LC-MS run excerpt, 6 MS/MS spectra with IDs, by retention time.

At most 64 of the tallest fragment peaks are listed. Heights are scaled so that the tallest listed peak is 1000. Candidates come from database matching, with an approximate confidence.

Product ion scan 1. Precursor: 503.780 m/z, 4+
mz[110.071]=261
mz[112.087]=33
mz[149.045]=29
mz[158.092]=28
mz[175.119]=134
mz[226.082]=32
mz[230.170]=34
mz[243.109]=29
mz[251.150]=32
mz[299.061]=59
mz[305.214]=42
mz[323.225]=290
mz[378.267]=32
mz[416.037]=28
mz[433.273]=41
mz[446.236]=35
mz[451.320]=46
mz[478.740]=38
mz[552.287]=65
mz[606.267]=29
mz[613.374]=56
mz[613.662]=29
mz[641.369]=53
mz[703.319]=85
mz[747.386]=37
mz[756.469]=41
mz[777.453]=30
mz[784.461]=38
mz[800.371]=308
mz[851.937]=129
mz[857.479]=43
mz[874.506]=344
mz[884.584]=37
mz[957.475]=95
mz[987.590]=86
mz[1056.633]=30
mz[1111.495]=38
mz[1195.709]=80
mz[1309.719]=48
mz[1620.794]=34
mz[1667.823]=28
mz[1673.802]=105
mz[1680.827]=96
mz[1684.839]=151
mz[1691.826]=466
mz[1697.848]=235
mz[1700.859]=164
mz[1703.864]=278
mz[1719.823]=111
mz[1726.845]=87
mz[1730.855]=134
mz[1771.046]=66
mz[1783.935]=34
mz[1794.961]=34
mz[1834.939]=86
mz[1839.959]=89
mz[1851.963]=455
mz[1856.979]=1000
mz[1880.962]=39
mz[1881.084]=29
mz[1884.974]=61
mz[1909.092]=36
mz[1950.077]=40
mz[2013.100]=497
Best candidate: (tmtpro)-FK(tmtpro)GDRPPC(cam)SPSR
Assignment confidence: 0.90
Interpreted peaks: 112.087 = imm. R-NH3, 158.092 = y1-NH3, 175.119 = y1, 305.214 = cleaved tag, 446.236 = y4, 478.740 = y8²⁺, 606.267 = y5, 703.319 = y6, 800.371 = y7, 884.584 = b2, 1056.633 = b4, 1111.495 = y10-NH3, 1195.709 = b5-NH3

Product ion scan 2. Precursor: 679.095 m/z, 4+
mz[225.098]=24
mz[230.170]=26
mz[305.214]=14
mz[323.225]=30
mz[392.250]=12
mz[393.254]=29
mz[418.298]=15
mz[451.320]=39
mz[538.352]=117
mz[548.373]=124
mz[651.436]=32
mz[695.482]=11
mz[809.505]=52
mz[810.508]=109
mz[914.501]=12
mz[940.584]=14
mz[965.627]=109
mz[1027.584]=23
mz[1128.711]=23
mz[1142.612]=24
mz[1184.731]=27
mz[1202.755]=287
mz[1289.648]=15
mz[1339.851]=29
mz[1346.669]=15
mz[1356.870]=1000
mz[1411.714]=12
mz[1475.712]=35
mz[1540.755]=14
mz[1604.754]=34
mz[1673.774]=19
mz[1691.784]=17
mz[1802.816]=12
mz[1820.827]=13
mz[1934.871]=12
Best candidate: (tmtpro)-SHNASIIDM(ox)GEESENQLSK(tmtpro)
Assignment confidence: 0.99
Interpreted peaks: 305.214 = cleaved tag, 392.250 = b1, 451.320 = y1, 538.352 = y2, 651.436 = y3, 914.501 = b6, 1027.584 = b7, 1142.612 = b8, 1289.648 = b9, 1346.669 = b10, 1411.714 = b11-CH4SO, 1475.712 = b11, 1540.755 = b12-CH4SO, 1604.754 = b12, 1673.774 = b13-H2O, 1691.784 = b13, 1802.816 = b14-H2O, 1820.827 = b14, 1934.871 = b15

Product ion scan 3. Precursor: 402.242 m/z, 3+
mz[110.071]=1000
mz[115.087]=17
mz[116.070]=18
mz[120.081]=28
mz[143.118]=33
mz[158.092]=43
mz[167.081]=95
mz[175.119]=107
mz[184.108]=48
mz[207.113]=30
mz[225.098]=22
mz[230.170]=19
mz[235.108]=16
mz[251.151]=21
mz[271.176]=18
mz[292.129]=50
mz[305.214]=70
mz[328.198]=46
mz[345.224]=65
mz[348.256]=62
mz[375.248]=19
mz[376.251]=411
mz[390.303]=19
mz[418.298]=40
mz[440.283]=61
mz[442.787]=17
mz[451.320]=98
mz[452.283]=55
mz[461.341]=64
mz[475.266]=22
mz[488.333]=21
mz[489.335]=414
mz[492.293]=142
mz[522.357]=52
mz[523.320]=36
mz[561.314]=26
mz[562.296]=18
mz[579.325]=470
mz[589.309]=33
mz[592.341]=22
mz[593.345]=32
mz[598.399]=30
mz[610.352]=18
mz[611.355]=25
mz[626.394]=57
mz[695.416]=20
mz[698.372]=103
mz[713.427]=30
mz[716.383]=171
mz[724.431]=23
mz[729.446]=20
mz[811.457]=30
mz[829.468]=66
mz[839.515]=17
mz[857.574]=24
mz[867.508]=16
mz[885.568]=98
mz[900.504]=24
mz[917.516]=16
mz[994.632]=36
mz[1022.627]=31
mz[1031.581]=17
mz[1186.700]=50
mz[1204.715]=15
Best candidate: (tmtpro)-ALHSFGIR
Assignment confidence: 0.99
Interpreted peaks: 110.071 = imm. H, 120.081 = imm. F, 158.092 = y1-NH3, 175.119 = y1, 207.113 = internal-SF-CO, 225.098 = internal-HS, 235.108 = internal-SF, 251.151 = internal-LH, 271.176 = y2-NH3, 292.129 = internal-SFG, 305.214 = cleaved tag, 328.198 = y3-NH3, 345.224 = y3, 348.256 = a1, 376.251 = b1, 461.341 = a2, 475.266 = y4-NH3, 489.335 = b2, 492.293 = y4, 561.314 = y5-H2O, 562.296 = y5-NH3, 579.325 = y5, 598.399 = a3, 626.394 = b3, 695.416 = b4-H2O, 698.372 = y6-H2O, 713.427 = b4, 716.383 = y6, 811.457 = y7-H2O, 829.468 = y7, 917.516 = b6, 1204.715 = precursor

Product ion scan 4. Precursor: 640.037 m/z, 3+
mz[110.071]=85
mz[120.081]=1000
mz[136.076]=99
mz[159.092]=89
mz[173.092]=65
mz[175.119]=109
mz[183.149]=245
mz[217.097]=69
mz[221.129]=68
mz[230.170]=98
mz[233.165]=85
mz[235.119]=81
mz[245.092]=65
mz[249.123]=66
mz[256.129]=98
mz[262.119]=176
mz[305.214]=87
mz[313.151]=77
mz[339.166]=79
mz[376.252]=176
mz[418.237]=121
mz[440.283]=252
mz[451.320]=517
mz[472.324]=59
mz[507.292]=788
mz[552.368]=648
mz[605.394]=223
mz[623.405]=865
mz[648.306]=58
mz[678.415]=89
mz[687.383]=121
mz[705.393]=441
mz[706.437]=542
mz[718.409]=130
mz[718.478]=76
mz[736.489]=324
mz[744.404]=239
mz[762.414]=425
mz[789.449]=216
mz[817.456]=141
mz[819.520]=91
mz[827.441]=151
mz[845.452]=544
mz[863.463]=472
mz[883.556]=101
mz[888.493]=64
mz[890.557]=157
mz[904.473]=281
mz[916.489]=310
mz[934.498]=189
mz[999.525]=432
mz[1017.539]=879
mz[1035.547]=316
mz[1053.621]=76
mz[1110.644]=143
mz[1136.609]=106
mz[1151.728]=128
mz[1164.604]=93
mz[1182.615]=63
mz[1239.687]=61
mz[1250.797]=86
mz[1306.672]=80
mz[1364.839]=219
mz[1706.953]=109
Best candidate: (tmtpro)-AMPTGTATFIATK(tmtpro)
Assignment confidence: 0.99
Interpreted peaks: 120.081 = imm. F, 173.092 = internal-TA, 221.129 = internal-TF-CO, 249.123 = internal-TF, 256.129 = internal-PTG, 305.214 = cleaved tag, 376.252 = b1, 451.320 = y1, 507.292 = b2, 552.368 = y2, 605.394 = y3-H2O, 623.405 = y3, 687.383 = b4-H2O, 705.393 = b4, 718.478 = y4-H2O, 736.489 = y4, 744.404 = b5-H2O, 762.414 = b5, 845.452 = b6-H2O, 863.463 = b6, 883.556 = y5, 916.489 = b7-H2O, 934.498 = b7, 1017.539 = b8-H2O, 1035.547 = b8, 1164.604 = b9-H2O, 1182.615 = b9

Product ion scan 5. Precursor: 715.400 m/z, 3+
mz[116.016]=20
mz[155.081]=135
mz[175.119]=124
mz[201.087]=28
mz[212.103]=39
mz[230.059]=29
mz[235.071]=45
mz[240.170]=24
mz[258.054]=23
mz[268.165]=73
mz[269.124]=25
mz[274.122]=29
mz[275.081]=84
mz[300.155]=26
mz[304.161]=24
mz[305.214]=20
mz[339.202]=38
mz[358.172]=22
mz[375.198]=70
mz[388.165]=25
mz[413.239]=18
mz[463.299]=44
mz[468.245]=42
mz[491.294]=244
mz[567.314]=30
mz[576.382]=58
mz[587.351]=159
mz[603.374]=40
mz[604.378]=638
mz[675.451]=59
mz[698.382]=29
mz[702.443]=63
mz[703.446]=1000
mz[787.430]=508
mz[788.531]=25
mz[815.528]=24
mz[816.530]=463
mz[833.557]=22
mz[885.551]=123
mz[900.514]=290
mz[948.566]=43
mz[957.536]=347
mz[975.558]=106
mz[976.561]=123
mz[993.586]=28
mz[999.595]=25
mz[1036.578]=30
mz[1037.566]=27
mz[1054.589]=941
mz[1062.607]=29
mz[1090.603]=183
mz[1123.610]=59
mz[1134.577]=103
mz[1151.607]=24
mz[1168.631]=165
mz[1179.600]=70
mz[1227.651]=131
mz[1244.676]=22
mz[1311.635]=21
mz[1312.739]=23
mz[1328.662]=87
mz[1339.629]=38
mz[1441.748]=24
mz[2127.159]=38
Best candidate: (tmtpro)-WLVLC(cam)NPGLAEVIAER
Assignment confidence: 0.99
Interpreted peaks: 155.081 = internal-PG, 175.119 = y1, 201.087 = internal-AE, 212.103 = internal-NP, 268.165 = internal-PGL, 269.124 = internal-NPG, 274.122 = internal-LC(cam), 275.081 = internal-C(cam)N, 300.155 = internal-AEV, 304.161 = y2, 305.214 = cleaved tag, 339.202 = internal-PGLA, 358.172 = y3-NH3, 375.198 = y3, 388.165 = internal-LC(cam)N, 413.239 = internal-LAEV, 463.299 = a1, 468.245 = internal-PGLAE, 491.294 = b1, 567.314 = internal-PGLAEV, 576.382 = a2, 587.351 = y5, 604.378 = b2, 675.451 = a3, 698.382 = y6-H2O, 703.446 = b3, 787.430 = y7, 788.531 = a4, 816.530 = b4, 900.514 = y8, 948.566 = a5, 957.536 = y9, 976.561 = b5, 1036.578 = y10-H2O, 1037.566 = y10-NH3, 1054.589 = y10, 1062.607 = a6, 1090.603 = b6, 1151.607 = y11-NH3, 1168.631 = y11, 1227.651 = b8-NH3, 1244.676 = b8, 1311.635 = y12-NH3, 1328.662 = y12, 1441.748 = y13

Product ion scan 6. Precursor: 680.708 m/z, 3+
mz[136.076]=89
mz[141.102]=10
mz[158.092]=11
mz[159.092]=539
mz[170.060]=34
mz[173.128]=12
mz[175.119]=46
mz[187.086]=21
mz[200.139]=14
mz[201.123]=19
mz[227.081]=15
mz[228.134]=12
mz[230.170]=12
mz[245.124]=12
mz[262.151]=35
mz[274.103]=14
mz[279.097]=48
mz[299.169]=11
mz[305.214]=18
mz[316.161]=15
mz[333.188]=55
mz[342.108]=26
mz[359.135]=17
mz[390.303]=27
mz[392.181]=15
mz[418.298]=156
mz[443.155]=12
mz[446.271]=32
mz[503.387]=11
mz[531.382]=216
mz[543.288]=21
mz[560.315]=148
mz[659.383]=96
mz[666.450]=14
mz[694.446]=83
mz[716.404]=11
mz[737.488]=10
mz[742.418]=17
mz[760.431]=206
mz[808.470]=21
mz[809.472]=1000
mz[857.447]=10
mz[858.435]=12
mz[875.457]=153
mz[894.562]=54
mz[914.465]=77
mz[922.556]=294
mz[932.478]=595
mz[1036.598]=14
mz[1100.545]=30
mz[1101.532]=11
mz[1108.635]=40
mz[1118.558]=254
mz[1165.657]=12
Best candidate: (tmtpro)-LLYDIWGDTVNIASR
Assignment confidence: 0.99
Interpreted peaks: 136.076 = imm. Y, 158.092 = y1-NH3, 159.092 = imm. W, 173.128 = internal-TV-CO, 175.119 = y1, 200.139 = internal-NI-CO, 201.123 = internal-TV, 228.134 = internal-NI, 245.124 = y2-NH3, 262.151 = y2, 274.103 = internal-GDT, 279.097 = internal-YD, 299.169 = internal-NIA, 305.214 = cleaved tag, 316.161 = y3-NH3, 333.188 = y3, 359.135 = internal-WGD, 390.303 = a1, 392.181 = internal-LYD, 418.298 = b1, 446.271 = y4, 503.387 = a2, 531.382 = b2, 543.288 = y5-NH3, 560.315 = y5, 659.383 = y6, 666.450 = a3, 694.446 = b3, 742.418 = y7-H2O, 760.431 = y7, 809.472 = b4, 857.447 = y8-H2O, 858.435 = y8-NH3, 875.457 = y8, 894.562 = a5, 914.465 = y9-H2O, 922.556 = b5, 932.478 = y9, 1100.545 = y10-H2O, 1101.532 = y10-NH3, 1108.635 = b6, 1118.558 = y10, 1165.657 = b7

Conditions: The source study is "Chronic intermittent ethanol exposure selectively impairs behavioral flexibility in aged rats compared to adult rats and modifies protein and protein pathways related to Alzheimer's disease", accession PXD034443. The sample material stems from Rattus norvegicus. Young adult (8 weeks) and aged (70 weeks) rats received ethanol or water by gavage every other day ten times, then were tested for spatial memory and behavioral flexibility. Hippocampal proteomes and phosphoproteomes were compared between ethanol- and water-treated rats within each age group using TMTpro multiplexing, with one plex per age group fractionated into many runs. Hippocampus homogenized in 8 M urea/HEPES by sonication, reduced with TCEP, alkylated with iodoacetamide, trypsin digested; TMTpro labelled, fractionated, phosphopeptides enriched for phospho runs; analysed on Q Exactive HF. Recorded for this sample: material: hippocampus; time: young adult (8 weeks old at start); tmt mix: ethanol gavage and water gavage rats; fraction: 15. Enzymatic digestion was performed using trypsin. For these measurements the instrument was Q Exactive HF.